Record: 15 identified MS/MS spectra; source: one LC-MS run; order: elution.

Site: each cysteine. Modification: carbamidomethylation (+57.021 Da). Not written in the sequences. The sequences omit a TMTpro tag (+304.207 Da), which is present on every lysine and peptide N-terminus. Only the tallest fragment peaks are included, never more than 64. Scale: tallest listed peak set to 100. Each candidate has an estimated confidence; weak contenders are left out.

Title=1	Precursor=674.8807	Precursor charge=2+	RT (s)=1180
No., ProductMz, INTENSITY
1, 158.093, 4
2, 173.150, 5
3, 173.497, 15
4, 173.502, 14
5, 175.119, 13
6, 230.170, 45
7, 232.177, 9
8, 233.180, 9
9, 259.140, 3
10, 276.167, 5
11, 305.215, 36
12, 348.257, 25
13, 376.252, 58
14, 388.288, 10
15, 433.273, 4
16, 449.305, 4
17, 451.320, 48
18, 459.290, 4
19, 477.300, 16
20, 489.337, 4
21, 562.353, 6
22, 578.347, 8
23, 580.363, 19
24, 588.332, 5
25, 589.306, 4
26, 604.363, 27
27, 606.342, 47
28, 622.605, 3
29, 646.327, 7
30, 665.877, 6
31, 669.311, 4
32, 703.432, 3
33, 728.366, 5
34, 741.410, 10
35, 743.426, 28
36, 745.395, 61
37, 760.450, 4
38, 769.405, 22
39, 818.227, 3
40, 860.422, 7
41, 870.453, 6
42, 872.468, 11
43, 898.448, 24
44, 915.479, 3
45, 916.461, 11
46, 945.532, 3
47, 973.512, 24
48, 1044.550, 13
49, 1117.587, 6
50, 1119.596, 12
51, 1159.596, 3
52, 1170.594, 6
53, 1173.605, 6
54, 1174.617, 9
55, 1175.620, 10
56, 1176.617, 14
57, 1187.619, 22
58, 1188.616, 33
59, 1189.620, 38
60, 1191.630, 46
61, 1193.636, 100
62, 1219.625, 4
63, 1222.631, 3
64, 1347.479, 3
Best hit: AIDVGQGQTR
How sure: near certain
Marked peaks:
745.40 y7
376.25 b1
305.22 tag ion
604.36 b3
348.26 a1
973.51 y9
175.12 y1
646.33 y6
860.42 y8
665.88 prec-H2O 2+
728.37 y7-NH3
276.17 y2
489.34 b2
760.45 b5
158.09 y1-NH3
589.31 y5
703.43 b4
259.14 y2-NH3
945.53 b7

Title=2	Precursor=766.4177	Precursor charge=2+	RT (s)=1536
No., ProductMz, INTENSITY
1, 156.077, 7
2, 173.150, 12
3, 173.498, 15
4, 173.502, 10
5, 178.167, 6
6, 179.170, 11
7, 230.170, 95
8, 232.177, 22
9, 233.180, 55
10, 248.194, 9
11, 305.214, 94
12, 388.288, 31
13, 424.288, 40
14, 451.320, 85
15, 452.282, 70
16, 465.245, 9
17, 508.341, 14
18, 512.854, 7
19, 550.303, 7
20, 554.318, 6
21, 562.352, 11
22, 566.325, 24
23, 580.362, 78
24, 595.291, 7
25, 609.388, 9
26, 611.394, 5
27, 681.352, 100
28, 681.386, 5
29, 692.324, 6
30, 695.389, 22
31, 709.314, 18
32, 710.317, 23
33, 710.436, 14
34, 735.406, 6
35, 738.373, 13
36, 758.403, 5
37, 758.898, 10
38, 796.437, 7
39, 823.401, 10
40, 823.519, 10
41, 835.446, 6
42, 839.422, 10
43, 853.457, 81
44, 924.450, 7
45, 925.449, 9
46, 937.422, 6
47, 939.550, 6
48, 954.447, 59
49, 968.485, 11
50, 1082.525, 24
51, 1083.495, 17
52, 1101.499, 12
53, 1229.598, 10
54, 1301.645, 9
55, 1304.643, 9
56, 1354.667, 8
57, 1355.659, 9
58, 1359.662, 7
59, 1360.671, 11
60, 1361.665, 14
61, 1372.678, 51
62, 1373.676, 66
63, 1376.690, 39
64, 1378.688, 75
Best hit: CEDLTTGK
How sure: very likely
Marked peaks:
305.21 tag ion
451.32 y1
709.31 b3
710.44 y4
508.34 y2
823.52 y5
609.39 y3
465.25 b1
Probably co-isolated: FNDGTDEK (2+, m/z 767.40): b2 566.33, y2 580.36, b3 681.35, y3 695.39, b4 738.37, y4 796.44, b5 839.42, y5 853.46, b6 954.45, y6 968.49, y7 1082.53, b7 1083.50

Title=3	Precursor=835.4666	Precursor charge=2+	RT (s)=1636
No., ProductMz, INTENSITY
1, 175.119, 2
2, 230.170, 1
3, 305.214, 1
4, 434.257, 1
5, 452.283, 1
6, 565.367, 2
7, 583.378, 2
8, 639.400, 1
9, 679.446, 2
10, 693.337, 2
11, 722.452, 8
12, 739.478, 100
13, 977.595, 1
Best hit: EGSDGPLATSK
How sure: very likely
Marked peaks:
693.34 b4
977.60 y7
452.28 y6-NH3 2+
639.40 y3
434.26 b1
305.21 tag ion

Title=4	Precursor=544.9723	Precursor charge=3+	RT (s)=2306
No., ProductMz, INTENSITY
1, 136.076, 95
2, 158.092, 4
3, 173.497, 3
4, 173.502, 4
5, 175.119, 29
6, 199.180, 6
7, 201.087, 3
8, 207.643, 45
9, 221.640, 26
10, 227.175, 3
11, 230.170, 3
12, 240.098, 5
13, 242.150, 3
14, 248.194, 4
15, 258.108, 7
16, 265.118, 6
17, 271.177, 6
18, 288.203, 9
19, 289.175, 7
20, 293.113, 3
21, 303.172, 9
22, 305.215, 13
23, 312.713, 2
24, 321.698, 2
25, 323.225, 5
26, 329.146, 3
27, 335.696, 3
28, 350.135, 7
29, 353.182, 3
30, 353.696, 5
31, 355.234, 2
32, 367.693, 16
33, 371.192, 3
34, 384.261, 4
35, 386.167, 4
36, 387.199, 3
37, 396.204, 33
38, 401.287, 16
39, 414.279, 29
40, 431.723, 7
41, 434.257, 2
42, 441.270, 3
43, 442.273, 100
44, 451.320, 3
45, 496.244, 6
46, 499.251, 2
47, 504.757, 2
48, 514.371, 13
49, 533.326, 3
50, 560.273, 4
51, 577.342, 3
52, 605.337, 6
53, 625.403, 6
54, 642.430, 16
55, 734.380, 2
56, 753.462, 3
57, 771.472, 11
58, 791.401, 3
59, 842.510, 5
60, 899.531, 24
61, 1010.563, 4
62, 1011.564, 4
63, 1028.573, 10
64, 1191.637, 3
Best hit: HYEGAEQILIR
How sure: near certain
Marked peaks:
442.27 b1
136.08 imm. Y
396.20 b4 2+
175.12 y1
414.28 a1
221.64 b1 2+
899.53 y8
401.29 y3
642.43 y5
367.69 b3 2+
305.22 tag ion
514.37 y4
771.47 y6
1028.57 y9
303.17 b2 2+
288.20 y2
258.11 int EQ
431.72 b5 2+
350.14 int YEG
625.40 y5-NH3
265.12 int YE-CO
605.34 b2
199.18 int IL-CO
271.18 y2-NH3
496.24 b6 2+
240.10 int EQ-H2O
842.51 y7
1011.56 y9-H2O isotope
384.26 y3-NH3
158.09 y1-NH3
1010.56 y9-H2O
560.27 b7 2+
386.17 int GAEQ
293.11 int YE
1191.64 y10
791.40 b4
371.19 int EQI
353.18 int EQI-H2O
201.09 int AE
753.46 y6-H2O
329.15 int AEQ
227.18 int IL
577.34 a2
242.15 int QI
387.20 b4-H2O 2+
734.38 b3
355.23 int QIL

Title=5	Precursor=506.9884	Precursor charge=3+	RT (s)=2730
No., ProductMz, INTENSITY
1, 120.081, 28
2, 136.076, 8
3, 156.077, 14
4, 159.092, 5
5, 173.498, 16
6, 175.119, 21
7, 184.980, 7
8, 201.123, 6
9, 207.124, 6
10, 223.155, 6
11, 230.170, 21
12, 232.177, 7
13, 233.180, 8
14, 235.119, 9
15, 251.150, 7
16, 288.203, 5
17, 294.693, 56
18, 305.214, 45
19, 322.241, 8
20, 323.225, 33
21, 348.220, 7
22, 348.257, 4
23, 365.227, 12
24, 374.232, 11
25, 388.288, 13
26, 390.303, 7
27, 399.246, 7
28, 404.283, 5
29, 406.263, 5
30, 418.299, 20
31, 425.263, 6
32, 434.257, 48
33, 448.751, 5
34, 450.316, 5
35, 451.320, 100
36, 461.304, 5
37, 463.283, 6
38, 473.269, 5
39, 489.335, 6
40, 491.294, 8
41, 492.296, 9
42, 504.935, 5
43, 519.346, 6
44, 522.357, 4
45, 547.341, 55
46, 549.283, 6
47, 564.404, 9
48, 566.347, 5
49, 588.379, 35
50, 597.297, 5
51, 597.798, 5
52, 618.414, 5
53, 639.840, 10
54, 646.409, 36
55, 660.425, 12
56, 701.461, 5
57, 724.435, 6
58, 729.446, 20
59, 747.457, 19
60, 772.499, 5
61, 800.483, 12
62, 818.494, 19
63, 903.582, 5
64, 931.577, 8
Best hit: ELVTALHK
How sure: near certain
Marked peaks:
451.32 y1
294.69 y2 2+
547.34 b2
434.26 b1
305.21 tag ion
646.41 b3
588.38 y2
729.45 b4-H2O
818.49 b5
747.46 b4
800.48 b5-H2O
931.58 b6
251.15 int LH
223.16 int LH-CO
519.35 a2
201.12 int VT
618.41 a3
772.50 y4
903.58 a6
406.26 a1
701.46 y3

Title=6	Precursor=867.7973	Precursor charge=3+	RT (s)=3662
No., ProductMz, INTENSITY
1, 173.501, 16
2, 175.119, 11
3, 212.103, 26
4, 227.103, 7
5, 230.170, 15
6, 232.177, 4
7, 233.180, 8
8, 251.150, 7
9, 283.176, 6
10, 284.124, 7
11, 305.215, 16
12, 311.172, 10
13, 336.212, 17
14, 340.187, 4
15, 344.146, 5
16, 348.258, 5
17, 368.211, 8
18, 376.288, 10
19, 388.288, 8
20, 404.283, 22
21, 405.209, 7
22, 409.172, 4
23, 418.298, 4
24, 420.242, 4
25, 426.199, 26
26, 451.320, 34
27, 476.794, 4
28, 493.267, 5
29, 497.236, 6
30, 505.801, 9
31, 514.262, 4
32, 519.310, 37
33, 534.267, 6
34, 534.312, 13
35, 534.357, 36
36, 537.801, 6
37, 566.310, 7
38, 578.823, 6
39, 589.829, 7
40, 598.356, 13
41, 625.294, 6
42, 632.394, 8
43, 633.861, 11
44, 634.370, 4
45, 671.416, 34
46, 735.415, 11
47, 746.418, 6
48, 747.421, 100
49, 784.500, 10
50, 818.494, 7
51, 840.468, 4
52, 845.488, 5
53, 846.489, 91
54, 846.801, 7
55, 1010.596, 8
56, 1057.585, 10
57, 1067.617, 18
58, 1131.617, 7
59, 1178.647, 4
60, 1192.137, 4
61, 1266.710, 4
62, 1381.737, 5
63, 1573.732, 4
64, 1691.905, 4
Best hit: VDIDVPNVDAQGPELHM[Oxidation]K
How sure: near certain
Marked peaks:
747.42 b4
846.49 b5
519.31 b2
534.36 y2-CH4SO
451.32 y1
671.42 y3-CH4SO
426.20 int DVPN
212.10 int PN
404.28 b1
1067.62 y7-CH4SO
336.21 y3-CH4SO 2+
305.22 tag ion
598.36 y2
534.31 y7-CH4SO 2+
735.42 y3
376.29 a1
1057.59 b7
784.50 y4-CH4SO
311.17 int VPN
505.80 y6-CH4SO 2+
368.21 y3 2+
1010.60 y6-CH4SO
632.39 b3
227.10 int PE
251.15 int LH
284.12 int GPE
1131.62 y7
566.31 y7 2+
818.49 a5
497.24 int PNVDA
625.29 int PNVDAQ
537.80 y6 2+
1381.74 y10-CH4SO
344.15 int DID
340.19 int PEL
1266.71 y9-CH4SO
1691.91 y13-CH4SO

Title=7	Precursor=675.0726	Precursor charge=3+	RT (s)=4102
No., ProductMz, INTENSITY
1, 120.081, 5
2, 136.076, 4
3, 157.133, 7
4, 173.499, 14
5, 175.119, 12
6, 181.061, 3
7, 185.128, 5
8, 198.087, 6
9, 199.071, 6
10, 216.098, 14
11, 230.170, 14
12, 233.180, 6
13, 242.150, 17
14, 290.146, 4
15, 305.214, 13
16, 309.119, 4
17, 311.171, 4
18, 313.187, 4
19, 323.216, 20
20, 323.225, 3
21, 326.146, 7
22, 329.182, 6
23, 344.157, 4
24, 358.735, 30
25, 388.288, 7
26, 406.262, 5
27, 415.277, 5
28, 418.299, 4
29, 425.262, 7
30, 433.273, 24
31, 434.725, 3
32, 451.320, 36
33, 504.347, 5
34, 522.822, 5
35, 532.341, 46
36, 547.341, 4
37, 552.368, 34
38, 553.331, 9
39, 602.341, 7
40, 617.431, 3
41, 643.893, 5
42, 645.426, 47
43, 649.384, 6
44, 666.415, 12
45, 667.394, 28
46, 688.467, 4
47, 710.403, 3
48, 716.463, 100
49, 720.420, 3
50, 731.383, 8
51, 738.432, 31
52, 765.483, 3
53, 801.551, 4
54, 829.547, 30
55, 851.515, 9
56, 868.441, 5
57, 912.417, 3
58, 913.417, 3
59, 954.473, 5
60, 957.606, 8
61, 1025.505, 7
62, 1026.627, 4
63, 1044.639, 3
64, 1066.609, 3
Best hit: QVLALQSQLADTK
How sure: near certain
Marked peaks:
716.46 b4
645.43 b3
532.34 b2
451.32 y1
552.37 y2
738.43 y4
829.55 b5
667.39 y3
433.27 b1
242.15 int LQ
216.10 int QS
305.21 tag ion
851.52 y5
957.61 b6
326.15 int QSQ-H2O
157.13 int LA-CO
198.09 int QS-H2O
329.18 int LQS
649.38 y3-H2O
185.13 int LA
504.35 a2
1026.63 b7-H2O
311.17 int LQS-H2O
344.16 int QSQ
313.19 int ALQ
801.55 a5
688.47 a4
720.42 y4-H2O
1066.61 y7
617.43 a3
1044.64 b7

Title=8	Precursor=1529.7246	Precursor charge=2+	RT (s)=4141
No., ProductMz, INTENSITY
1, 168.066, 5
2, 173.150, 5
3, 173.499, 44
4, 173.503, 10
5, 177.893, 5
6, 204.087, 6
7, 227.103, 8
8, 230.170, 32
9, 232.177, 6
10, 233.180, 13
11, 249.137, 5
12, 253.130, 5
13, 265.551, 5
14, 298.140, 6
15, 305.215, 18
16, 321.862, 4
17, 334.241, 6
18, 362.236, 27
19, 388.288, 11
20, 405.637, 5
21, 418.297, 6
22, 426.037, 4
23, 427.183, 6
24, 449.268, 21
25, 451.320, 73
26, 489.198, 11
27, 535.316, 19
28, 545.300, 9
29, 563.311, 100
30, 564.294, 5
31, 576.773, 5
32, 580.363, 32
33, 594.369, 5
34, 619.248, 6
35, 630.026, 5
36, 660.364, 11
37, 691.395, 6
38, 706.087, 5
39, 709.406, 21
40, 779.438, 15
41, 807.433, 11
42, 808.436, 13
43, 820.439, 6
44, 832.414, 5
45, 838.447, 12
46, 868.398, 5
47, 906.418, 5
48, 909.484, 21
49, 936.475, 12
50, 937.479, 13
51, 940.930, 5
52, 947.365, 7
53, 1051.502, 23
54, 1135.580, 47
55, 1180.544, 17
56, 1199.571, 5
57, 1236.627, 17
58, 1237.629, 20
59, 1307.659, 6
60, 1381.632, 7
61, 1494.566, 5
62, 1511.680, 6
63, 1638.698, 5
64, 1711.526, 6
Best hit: GSNPFEDEAEEELATPEAEEEK
How sure: near certain
Marked peaks:
563.31 b3
451.32 y1
1135.58 y7
580.36 y2
362.24 b1
1051.50 b7
709.41 y3
909.48 y5
449.27 b2
1237.63 y8 isotope
535.32 a3
305.22 tag ion
1180.54 b8
1236.63 y8
779.44 a5
937.48 b6 isotope
936.48 b6
838.45 y4
489.20 int PFED
807.43 b5
660.36 b4
545.30 b3-H2O
227.10 int PE
691.40 y3-H2O
1307.66 y9
334.24 a1
427.18 int PEAE
298.14 int PEA
820.44 y4-H2O
1638.70 b12

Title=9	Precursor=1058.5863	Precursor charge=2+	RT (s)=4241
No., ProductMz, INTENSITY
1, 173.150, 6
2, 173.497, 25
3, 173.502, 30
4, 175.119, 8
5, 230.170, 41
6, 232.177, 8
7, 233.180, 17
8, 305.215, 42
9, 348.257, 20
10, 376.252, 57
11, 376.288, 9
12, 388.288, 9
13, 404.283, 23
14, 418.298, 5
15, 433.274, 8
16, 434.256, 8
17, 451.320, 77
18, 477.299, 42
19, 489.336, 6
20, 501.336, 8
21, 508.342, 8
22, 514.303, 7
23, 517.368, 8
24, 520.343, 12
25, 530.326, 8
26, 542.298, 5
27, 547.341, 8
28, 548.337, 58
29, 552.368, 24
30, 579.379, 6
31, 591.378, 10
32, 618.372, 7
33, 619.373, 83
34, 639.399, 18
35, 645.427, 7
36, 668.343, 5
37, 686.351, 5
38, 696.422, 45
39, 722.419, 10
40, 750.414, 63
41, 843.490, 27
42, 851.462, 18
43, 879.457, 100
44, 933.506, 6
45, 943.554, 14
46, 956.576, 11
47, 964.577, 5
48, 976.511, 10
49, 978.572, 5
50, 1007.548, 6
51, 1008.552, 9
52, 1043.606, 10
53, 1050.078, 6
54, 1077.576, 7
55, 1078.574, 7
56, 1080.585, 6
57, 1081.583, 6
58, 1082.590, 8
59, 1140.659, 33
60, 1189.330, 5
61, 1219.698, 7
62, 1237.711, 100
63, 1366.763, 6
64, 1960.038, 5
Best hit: ATAAMEPPSLFGSTK
How sure: near certain
Marked peaks:
879.46 b6
1237.71 y9
619.37 b4
451.32 y1
750.41 b5
548.34 b3
376.25 b1
696.42 y4
305.22 tag ion
477.30 b2
1140.66 y8
843.49 y5
552.37 y2
348.26 a1
639.40 y3
851.46 a6
520.34 a3
956.58 y6
722.42 a5
976.51 b7
591.38 a4
1043.61 y7
530.33 b3-H2O
1219.70 y9-H2O
1050.08 prec-NH3 2+
1366.76 y10
542.30 int PPSLF

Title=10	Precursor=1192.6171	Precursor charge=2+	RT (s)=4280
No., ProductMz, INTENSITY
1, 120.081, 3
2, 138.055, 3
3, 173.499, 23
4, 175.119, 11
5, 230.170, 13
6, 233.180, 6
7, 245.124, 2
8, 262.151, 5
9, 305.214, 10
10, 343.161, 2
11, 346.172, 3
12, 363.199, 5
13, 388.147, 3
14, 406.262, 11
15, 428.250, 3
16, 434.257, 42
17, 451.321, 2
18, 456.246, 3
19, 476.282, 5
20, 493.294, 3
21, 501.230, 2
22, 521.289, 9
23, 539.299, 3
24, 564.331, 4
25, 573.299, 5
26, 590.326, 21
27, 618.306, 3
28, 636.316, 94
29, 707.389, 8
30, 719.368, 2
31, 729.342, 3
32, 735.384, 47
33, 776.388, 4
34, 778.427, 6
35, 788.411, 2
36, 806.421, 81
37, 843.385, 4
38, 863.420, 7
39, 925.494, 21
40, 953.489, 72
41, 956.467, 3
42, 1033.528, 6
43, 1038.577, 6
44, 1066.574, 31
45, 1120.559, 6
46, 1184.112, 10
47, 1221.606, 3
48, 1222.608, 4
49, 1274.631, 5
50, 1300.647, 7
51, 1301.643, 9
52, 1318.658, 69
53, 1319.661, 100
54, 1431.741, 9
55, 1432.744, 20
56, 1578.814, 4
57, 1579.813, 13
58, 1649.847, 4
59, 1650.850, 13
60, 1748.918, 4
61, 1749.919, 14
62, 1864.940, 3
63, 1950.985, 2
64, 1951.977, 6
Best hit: ESDVAFIPTSGLSGENLTSR
How sure: near certain
Marked peaks:
1319.66 y13 isotope
636.32 b3
806.42 b5
953.49 b6
1318.66 y13
735.38 b4
434.26 b1
1066.57 b7
590.33 y5
925.49 a6
175.12 y1
406.26 a1
1184.11 prec-NH3 2+
305.21 tag ion
1431.74 y14
1301.64 y13-NH3
521.29 b2
707.39 a4
1300.65 y13-H2O
863.42 y8
1033.53 y10
778.43 a5
1038.58 a7
1120.56 y11
363.20 y3
262.15 y2
573.30 y5-NH3
476.28 y4
776.39 y7
1649.85 y16
1748.92 y17
1578.81 y15
1222.61 y12 isotope
1221.61 y12
618.31 b3-H2O
120.08 imm. F
493.29 a2
456.25 int PTSGL
346.17 y3-NH3
388.15 int SGEN
343.16 int PTSG
788.41 b5-H2O
719.37 y6
245.12 y2-NH3
1950.99 y19

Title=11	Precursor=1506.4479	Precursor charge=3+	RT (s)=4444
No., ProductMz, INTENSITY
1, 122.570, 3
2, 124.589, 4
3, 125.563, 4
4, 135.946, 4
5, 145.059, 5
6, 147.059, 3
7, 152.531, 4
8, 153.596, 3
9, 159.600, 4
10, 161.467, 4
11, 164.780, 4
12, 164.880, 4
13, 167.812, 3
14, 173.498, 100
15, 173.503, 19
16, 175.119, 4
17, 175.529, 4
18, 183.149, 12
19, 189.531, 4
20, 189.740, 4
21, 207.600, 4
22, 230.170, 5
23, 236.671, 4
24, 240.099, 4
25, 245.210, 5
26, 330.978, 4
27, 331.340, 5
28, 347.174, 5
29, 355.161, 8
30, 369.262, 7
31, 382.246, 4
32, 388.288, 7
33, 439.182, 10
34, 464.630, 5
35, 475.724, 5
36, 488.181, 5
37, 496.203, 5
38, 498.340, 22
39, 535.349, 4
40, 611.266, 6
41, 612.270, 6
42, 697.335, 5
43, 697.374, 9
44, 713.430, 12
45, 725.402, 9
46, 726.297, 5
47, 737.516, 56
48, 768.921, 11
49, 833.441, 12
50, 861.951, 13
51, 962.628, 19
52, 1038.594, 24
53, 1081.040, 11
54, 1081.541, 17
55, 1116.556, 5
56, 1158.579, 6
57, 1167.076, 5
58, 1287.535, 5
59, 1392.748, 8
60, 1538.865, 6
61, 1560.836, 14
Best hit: KPQPCTESEGPPEDATPLLAETPAPEQPVESQPLLR
How sure: very likely
Marked peaks:
737.52 b1
1038.59 y9
498.34 y4
962.63 b3
1081.54 b14 2+ isotope
1560.84 y14
861.95 b10 2+
713.43 y6
833.44 b9 2+
1081.04 b14 2+
768.92 b8 2+
439.18 int PPED
725.40 b7 2+
1392.75 y12
355.16 int PEQ
369.26 b1 2+
611.27 int PPEDAT
1158.58 b16-NH3 2+
1116.56 b15 2+
1167.08 b16 2+
488.18 int PCTE
175.12 y1

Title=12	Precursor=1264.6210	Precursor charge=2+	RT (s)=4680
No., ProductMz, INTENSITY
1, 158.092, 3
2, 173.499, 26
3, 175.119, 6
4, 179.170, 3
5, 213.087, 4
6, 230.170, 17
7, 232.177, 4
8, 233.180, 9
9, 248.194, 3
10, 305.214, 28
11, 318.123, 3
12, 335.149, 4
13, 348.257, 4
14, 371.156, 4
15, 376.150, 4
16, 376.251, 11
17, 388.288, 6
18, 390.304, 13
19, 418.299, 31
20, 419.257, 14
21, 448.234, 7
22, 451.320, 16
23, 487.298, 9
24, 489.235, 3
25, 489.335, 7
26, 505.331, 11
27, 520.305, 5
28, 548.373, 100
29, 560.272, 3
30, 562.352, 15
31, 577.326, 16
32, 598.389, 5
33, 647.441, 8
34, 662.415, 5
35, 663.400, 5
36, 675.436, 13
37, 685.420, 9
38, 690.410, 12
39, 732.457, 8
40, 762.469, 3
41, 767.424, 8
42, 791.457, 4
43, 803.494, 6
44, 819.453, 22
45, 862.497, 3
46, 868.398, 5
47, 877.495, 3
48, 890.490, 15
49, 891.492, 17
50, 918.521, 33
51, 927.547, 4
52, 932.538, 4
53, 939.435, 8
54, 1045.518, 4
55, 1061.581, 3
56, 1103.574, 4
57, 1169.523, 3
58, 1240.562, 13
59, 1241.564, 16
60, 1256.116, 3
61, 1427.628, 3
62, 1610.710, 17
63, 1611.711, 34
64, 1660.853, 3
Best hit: LSGLGADPSADATEAYQELCR
How sure: near certain
Marked peaks:
918.52 b7
418.30 b1
305.21 tag ion
1610.71 y14
1241.56 y10 isotope
562.35 b3
390.30 a1
1240.56 y10
675.44 b4
505.33 b2
939.44 y7
647.44 a4
732.46 b5
448.23 y3
175.12 y1
803.49 b6
868.40 y6
371.16 int ADPS
335.15 y2
158.09 y1-NH3
1169.52 y9
318.12 y2-NH3
Probably co-isolated: NTGIEAPDYLATVDVDPK (2+, m/z 1263.68): y1 451.32, b2 520.31, y2 548.37, b3 577.33, y3 663.40, b4 690.41, y4 762.47, b5 819.45, y5 877.50, b6 890.49

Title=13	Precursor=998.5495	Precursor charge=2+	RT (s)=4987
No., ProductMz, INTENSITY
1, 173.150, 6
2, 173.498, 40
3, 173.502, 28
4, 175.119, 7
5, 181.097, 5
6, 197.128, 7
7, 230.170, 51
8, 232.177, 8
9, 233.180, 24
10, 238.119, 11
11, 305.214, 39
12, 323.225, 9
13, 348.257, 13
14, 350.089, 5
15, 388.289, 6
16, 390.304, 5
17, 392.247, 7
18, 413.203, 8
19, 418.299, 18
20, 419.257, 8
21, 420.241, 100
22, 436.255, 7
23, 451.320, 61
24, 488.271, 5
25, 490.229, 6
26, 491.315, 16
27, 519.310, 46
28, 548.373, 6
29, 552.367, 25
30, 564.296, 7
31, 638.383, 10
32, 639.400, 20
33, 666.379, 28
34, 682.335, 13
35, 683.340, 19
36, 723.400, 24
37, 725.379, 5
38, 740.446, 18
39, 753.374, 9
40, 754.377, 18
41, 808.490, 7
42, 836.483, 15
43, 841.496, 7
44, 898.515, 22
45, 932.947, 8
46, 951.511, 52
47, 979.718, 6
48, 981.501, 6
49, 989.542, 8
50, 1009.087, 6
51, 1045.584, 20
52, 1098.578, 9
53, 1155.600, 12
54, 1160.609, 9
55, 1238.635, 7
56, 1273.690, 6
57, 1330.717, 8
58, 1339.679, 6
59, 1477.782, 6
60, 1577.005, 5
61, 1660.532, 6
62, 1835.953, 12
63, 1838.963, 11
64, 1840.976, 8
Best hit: DVFGLDFGTTSTK
How sure: near certain
Marked peaks:
420.24 b1
451.32 y1
951.51 b6
519.31 b2
305.21 tag ion
666.38 b3
552.37 y2
723.40 b4
898.52 y6
1045.58 y7
639.40 y3
740.45 y4
491.32 a2
836.48 b5
1155.60 b8
638.38 a3
1160.61 y8
1098.58 b7
989.54 prec-H2O 2+
1330.72 y10
841.50 y5
808.49 a5
392.25 a1
1238.64 b9-H2O
1273.69 y9
1477.78 y11
1339.68 b10-H2O

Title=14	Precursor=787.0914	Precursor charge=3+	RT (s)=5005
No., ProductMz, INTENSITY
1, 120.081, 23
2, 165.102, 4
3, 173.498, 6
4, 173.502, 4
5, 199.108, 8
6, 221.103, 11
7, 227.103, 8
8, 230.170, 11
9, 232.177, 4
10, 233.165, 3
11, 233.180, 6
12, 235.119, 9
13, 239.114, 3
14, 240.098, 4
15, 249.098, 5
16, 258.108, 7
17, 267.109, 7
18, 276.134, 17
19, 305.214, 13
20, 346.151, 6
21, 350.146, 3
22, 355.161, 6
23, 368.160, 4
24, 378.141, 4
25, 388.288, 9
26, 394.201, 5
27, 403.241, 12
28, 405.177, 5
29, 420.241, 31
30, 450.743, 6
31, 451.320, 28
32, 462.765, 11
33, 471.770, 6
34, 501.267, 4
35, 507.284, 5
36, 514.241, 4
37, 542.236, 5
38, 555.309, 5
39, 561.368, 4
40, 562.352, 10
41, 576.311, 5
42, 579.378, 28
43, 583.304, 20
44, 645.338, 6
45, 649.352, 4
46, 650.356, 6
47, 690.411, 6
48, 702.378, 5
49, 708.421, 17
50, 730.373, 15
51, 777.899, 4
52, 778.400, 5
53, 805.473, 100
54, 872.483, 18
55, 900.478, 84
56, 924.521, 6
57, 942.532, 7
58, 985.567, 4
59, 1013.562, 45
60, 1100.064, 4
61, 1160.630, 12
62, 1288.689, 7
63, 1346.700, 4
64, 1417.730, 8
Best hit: DYFGLIFQEHPEQK
How sure: near certain
Marked peaks:
805.47 y4
900.48 b5
1013.56 b6
420.24 b1
579.38 y2
451.32 y1
120.08 imm. F
583.30 b2
872.48 a5
708.42 y3
276.13 int FQ
730.37 b3
305.21 tag ion
1160.63 b7
403.24 y4 2+
462.77 y5-H2O 2+
562.35 y2-NH3
235.12 int HP
1417.73 b9
227.10 int PE
199.11 int PE-CO
1288.69 b8
267.11 int EH
942.53 y5
258.11 int QE
924.52 y5-H2O
355.16 int PEQ
690.41 y3-H2O
471.77 y5 2+
405.18 int FQE
542.24 int FQEH
702.38 a3
249.10 int EH-H2O
555.31 a2
778.40 b10 2+ isotope
985.57 a6
1346.70 y8
368.16 int YFG
240.10 int QE-H2O
777.90 b10 2+
561.37 y2-H2O
239.11 int EH-CO

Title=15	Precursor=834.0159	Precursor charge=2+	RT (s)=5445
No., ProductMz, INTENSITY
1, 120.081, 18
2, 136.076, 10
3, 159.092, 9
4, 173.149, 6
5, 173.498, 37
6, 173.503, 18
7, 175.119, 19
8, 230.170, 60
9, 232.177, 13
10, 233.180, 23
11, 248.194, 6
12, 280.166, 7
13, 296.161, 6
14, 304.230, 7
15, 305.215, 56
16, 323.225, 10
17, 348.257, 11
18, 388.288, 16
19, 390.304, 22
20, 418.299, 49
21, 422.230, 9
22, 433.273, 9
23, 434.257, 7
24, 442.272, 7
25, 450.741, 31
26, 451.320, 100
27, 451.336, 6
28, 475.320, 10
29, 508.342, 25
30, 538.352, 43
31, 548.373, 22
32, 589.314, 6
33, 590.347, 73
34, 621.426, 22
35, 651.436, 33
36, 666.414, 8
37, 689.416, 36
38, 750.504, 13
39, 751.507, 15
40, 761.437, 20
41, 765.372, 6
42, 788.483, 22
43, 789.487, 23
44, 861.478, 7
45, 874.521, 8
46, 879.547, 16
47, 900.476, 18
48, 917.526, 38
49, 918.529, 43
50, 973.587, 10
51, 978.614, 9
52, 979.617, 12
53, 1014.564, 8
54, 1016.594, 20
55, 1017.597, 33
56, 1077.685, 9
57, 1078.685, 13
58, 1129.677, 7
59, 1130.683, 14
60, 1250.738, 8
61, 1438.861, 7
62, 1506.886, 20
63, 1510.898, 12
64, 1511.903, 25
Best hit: LGDVVEVLSK
How sure: near certain
Marked peaks:
451.32 y1
590.35 b3
305.22 tag ion
418.30 b1
918.53 b6 isotope
538.35 y2
917.53 b6
689.42 b4
651.44 y3
788.48 b5
390.30 a1
1016.59 b7
879.55 y5
750.50 y4
475.32 b2
1077.69 y7
978.61 y6
1129.68 b8

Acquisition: The sample material stems from Rattus norvegicus. Experimental condition: material: whole brain. The digest was prepared with trypsin. Note that the data were acquired on Orbitrap Fusion with HCD fragmentation.